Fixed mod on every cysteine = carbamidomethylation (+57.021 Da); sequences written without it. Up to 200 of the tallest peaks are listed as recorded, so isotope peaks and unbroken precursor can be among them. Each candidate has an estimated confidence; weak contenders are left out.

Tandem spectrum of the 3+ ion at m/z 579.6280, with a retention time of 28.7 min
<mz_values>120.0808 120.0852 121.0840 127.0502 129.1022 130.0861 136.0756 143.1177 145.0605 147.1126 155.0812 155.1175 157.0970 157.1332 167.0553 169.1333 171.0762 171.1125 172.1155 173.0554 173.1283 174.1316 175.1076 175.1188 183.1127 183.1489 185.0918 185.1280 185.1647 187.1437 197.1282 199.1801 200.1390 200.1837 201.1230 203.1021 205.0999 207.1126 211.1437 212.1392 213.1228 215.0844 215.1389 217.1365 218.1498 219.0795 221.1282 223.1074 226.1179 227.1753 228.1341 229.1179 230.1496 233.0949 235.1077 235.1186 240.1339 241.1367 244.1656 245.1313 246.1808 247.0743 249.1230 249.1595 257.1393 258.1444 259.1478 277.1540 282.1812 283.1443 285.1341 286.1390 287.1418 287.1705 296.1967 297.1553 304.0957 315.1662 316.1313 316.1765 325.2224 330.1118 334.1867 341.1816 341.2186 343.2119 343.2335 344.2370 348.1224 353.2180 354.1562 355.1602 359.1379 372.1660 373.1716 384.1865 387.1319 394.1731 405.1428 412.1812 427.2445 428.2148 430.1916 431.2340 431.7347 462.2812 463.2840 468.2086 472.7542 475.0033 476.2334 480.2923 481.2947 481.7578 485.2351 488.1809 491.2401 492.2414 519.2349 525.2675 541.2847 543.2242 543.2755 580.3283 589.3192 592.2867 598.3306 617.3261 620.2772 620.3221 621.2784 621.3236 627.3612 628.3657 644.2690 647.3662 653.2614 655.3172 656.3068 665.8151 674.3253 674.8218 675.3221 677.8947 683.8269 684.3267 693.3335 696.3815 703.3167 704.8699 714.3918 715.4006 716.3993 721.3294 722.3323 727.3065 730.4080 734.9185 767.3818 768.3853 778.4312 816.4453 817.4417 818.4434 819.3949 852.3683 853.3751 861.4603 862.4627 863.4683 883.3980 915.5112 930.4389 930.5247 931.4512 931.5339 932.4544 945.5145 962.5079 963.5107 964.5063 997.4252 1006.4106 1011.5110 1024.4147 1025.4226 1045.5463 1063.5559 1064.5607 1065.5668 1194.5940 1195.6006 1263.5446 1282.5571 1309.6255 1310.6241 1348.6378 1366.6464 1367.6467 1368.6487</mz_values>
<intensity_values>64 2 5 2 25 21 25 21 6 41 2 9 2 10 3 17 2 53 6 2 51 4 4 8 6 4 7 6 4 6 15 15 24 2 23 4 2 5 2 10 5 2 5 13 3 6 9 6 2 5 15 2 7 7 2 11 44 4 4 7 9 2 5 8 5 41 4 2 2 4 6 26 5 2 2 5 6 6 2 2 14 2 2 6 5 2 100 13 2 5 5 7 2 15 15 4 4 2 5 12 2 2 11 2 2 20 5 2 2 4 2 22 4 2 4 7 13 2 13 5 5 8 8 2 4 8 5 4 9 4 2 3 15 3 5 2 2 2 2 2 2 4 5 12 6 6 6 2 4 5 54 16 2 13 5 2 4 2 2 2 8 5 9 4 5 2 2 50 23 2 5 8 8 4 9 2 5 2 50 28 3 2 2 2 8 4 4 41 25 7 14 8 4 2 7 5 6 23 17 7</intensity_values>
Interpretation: IGSLGDMTTFSFHPVK
Certainty: high, 99%
Elemental formula: C79H121N19O23S
Mass error: +1.1 ppm
Explained intensity: 70%
Cleavages seen: 14 of 15
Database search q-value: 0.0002
Source protein: UDP-4-keto-6-deoxy-N-acetylglucosamine 4-aminotransferase (Cthe_2221, A3DHJ4)
Position in protein: 173-188
Stretches of unproven order: I1-G2
Peaks accounted for:
120.0808,imm(F)
121.0840,imm(F) isotope
127.0502,internal GS-H2O
129.1022,y_1-H2O
130.0861,y_1-NH3
143.1177,a_2
145.0605,internal GS
147.1126,y_1
169.1333,internal PV-CO
171.1125,b_2
172.1155,b_2 isotope
173.0554,internal GD
173.1283,internal SL-CO
174.1316,internal SL-CO isotope
175.1076,internal TT-CO
183.1127,internal SL-H2O
185.0918,internal TT-H2O
197.1282,internal PV
201.1230,internal SL
203.1021,internal TT
205.0999,internal MT-CO
207.1126,internal FS-CO
215.0844,internal MT-H2O
219.0795,internal DM-CO
221.1282,internal TF-CO
230.1496,a_3
233.0949,internal MT
235.1077,internal FS
235.1186,internal HP
240.1339,b_3-H2O
241.1367,b_3-H2O isotope
246.1808,y_2
247.0743,internal DM
249.1230,internal TF
257.1393,internal FH-CO
258.1444,b_3
259.1478,b_3 isotope
285.1341,internal FH
286.1390,internal LGD
287.1418,internal LGD isotope
304.0957,internal GDM
315.1662,internal GSLG
325.2224,y_3-H2O
330.1118,internal DMT-H2O
334.1867,internal HPV
343.2335,y_3
344.2370,y_3 isotope
348.1224,internal DMT
353.2180,b_4-H2O
354.1562,internal SFH-H2O
372.1660,internal SFH
373.1716,internal SLGD
405.1428,internal GDMT
431.2340,y_7^2
431.7347,y_7^2 isotope
462.2812,y_4-H2O
463.2840,y_4-H2O isotope
472.7542,y_8-H2O^2
480.2923,y_4
481.2947,y_4 isotope
481.7578,y_8^2
519.2349,internal FSFH
525.2675,b_6-H2O
543.2755,b_6
627.3612,y_5
628.3657,y_5 isotope
655.3172,y_11^2
656.3068,b_7-H2O
674.8218,y_12-H2O^2
675.3221,y_12-H2O^2 isotope
683.8269,y_12^2
684.3267,y_12^2 isotope
696.3815,y_6-H2O
714.3918,y_6
715.4006,y_6 isotope
716.3993,y_6 2nd isotope
861.4603,y_7
862.4627,y_7 isotope
863.4683,y_7 2nd isotope
962.5079,y_8
963.5107,y_8 isotope
964.5063,y_8 2nd isotope
1045.5463,y_9-H2O
1063.5559,y_9
1064.5607,y_9 isotope
1065.5668,y_9 2nd isotope
1194.5940,y_10
1195.6006,y_10 isotope
1309.6255,y_11
1310.6241,y_11 isotope
1348.6378,y_12-H2O
1366.6464,y_12
1367.6467,y_12 isotope
1368.6487,y_12 2nd isotope

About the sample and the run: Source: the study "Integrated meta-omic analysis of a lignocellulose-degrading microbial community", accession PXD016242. Sample conditions: organism: SEM1b microbial consortium (Ruminiclostridium thermocellum, Coprothermobacter proteolyticus, Methanothermobacter thermautotrophicus and others); material: cells from culture; medium: spruce cellulose medium; time: 18 h. Digestion was done with trypsin. Setup: Q Exactive, HCD.